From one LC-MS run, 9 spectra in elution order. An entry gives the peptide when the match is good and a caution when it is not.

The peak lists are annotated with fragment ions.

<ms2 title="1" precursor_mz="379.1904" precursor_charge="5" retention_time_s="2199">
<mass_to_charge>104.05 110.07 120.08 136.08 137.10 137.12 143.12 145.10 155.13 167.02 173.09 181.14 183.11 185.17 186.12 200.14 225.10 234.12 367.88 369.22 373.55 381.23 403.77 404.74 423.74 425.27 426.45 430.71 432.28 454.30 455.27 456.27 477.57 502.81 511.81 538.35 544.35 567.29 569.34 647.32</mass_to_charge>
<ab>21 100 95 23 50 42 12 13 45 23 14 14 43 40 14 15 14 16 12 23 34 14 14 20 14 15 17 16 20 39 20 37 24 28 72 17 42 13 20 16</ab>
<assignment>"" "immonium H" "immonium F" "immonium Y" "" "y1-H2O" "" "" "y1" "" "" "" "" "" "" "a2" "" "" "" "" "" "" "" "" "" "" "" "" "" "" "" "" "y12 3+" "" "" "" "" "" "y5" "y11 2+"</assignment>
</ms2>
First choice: LNFSHGTHEYHAETIK(+8)
Est. probability: 35%
Alternative assignments: none found

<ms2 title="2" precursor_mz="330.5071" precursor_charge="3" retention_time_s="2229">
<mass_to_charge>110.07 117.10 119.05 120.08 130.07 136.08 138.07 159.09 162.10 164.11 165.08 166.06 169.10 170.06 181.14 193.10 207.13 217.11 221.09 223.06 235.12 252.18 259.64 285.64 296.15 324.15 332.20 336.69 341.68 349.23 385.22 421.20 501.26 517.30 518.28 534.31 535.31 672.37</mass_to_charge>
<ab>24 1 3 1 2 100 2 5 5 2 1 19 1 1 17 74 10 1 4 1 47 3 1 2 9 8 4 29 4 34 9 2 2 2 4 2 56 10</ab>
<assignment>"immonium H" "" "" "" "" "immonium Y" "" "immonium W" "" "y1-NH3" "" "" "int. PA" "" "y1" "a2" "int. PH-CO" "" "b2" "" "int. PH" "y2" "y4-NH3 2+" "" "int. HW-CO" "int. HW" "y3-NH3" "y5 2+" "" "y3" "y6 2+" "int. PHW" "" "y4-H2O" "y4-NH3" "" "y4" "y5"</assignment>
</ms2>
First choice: GYPHWPAR(+6)
Est. probability: 99%
Alternative assignments: none found
Error: +2.0 ppm
Backbone bonds with an ion: 6 of 7
Order taken from the database: G1-Y2

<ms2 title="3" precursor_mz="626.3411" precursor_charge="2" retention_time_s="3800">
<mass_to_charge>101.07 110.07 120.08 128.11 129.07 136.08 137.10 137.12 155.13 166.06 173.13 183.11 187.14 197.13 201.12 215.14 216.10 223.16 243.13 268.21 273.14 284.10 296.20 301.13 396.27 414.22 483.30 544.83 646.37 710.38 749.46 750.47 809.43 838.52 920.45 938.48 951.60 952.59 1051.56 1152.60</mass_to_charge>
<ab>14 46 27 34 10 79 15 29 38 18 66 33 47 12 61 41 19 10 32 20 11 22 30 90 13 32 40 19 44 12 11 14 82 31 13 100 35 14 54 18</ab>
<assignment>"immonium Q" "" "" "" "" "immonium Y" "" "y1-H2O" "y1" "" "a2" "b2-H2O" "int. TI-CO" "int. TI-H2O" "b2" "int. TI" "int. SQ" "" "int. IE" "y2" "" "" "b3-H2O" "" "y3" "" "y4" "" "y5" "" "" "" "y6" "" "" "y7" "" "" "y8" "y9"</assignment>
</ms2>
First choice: VTIEYYSQLK(+8)
Est. probability: 99%
Alternative assignments: none found
Error: +3.1 ppm
Backbone bonds with an ion: 9 of 9
Protein match: 4-trimethylaminobutyraldehyde dehydrogenase (ALDH9A1, P49189)
Organism: Homo sapiens
Order taken from the database: none

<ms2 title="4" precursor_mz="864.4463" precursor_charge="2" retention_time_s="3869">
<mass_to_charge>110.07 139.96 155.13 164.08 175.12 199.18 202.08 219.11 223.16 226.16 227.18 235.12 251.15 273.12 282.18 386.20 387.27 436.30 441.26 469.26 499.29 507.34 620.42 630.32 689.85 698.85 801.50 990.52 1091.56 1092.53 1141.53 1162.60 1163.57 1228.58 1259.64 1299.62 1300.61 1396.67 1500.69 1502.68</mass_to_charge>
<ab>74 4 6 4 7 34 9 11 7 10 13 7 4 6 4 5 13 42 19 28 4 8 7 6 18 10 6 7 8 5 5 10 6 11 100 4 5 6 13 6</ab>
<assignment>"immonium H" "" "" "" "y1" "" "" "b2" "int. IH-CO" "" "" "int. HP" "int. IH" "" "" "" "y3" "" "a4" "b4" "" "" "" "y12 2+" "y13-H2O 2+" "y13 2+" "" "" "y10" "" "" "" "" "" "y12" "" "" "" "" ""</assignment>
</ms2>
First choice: AFIHPATGGYNPDLVR
Est. probability: 99%
Alternative assignments: none found
Error: -0.6 ppm
Backbone bonds with an ion: 6 of 15
Protein match: Filamin-B (FLNB, O75369)
Organism: Homo sapiens
Order taken from the database: A1-F2, P5-A6, T7-D13, L14-V15

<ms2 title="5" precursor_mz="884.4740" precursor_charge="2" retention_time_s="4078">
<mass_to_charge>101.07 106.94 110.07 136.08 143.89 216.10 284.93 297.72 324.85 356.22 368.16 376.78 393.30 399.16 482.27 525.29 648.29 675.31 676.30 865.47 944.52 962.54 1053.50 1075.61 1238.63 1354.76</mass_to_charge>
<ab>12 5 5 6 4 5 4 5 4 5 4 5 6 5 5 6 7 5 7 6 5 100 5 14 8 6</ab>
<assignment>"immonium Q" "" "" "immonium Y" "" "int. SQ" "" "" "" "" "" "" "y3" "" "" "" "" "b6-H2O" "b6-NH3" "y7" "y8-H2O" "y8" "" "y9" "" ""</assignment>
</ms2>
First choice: ISQSNYIPTQQDVLR(+6)
Est. probability: 90%
Alternative assignments: none found
Error: +4.3 ppm
Backbone bonds with an ion: 4 of 14
Protein match: Guanine nucleotide-binding protein G(i) subunit alpha-3 (GNAI3, P08754)
Organism: Homo sapiens
Order taken from the database: I1-Y6, T9-D12, V13-R15

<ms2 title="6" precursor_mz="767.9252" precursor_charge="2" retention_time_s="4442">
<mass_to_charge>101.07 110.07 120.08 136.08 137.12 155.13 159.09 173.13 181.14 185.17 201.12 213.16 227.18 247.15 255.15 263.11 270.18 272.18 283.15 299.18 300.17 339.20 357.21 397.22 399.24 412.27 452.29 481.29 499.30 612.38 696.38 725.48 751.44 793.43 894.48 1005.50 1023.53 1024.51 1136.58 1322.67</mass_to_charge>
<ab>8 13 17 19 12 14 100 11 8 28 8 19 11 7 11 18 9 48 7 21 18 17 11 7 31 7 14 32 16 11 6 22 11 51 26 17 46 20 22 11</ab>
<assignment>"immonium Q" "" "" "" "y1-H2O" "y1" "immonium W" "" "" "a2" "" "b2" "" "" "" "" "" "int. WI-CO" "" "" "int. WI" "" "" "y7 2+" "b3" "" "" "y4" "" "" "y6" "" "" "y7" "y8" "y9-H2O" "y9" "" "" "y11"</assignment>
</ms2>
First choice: LVWIETPTNPTQK(+8)
Est. probability: 99%
Alternative assignments: none found
Error: +5.0 ppm
Backbone bonds with an ion: 8 of 12
Protein match: Cystathionine gamma-lyase (CTH, P32929)
Organism: Homo sapiens
Order taken from the database: L1-V2, T8-N9, P10-Q12

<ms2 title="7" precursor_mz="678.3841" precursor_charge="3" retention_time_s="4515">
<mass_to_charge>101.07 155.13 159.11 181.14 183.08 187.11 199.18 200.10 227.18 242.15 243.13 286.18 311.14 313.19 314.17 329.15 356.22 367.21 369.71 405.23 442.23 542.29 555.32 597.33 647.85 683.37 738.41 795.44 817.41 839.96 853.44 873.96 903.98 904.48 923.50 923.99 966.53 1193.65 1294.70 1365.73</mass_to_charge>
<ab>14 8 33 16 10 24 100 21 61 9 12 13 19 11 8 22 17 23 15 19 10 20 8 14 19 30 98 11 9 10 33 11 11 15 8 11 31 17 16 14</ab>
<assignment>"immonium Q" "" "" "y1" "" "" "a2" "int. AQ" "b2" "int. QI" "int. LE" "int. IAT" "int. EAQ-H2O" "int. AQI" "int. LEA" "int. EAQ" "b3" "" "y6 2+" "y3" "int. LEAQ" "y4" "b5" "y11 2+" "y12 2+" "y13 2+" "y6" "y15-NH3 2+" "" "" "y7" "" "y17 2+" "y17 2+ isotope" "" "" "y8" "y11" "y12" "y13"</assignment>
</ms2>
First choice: LLEAQIATGGIIDPVHSHR(+6)
Est. probability: 99%
Alternative assignments: none found
Error: +7.1 ppm
Backbone bonds with an ion: 12 of 18
Order taken from the database: A4-Q5, G9-I11, P14-V15, S17-H18

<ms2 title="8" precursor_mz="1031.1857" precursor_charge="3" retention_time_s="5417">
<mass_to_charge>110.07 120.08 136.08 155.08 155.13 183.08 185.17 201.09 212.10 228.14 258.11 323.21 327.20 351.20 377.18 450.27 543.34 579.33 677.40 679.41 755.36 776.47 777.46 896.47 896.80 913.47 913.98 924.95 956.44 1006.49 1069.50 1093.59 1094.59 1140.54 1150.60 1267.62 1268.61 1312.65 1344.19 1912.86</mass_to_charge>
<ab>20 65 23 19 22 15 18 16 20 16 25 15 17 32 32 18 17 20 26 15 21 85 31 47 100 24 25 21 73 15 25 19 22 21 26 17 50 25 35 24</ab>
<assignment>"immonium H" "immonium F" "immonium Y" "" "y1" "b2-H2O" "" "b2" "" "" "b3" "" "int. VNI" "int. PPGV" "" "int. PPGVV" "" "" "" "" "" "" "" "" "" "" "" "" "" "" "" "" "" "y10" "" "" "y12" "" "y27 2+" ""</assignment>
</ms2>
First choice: EAGFPPGVVNIVPGYGPTAGAAISSHM(ox)DIDK(+8)
Est. probability: 90%
Alternative assignments: none found
Error: +4.6 ppm
Backbone bonds with an ion: 6 of 30
Protein match: Aldehyde dehydrogenase 1A1 (ALDH1A1, P00352)
Organism: Homo sapiens
Order taken from the database: E1-A2, P5-A19, G20-A21, A22-D30

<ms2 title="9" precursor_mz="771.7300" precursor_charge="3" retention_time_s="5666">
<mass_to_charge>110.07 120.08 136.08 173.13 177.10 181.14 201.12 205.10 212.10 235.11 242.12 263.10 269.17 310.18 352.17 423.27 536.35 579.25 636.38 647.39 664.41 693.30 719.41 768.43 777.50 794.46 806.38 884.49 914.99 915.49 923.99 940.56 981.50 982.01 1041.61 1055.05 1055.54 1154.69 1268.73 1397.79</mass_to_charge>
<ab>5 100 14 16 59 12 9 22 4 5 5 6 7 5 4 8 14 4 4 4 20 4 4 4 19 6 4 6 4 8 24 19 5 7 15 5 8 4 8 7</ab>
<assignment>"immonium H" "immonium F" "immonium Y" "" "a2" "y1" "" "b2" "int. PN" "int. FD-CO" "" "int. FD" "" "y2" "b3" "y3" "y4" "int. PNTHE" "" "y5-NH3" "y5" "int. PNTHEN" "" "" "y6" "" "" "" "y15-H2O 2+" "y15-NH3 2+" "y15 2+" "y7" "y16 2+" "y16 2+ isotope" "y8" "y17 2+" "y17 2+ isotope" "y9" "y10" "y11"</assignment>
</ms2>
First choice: GFFDPNTHENLTYLQLLER(+6)
Est. probability: 99%
Alternative assignments: none found
Error: +6.4 ppm
Backbone bonds with an ion: 14 of 18
Order taken from the database: G1-F2, P5-H8

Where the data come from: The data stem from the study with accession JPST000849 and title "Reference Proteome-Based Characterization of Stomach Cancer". The analysed material came from Homo sapiens. Gastric cancer cell lysates mixed with a heavy SILAC-labelled reference proteome, digested, peptides fractionated, and fractions analysed by LC-MS/MS on a Q Exactive. Conditions of this sample: strain: SNU-16; material: cells; health: stomach cancer; fraction: fraction 6. The sample was digested using trypsin. Mass spectrometer Q Exactive, fragmentation HCD.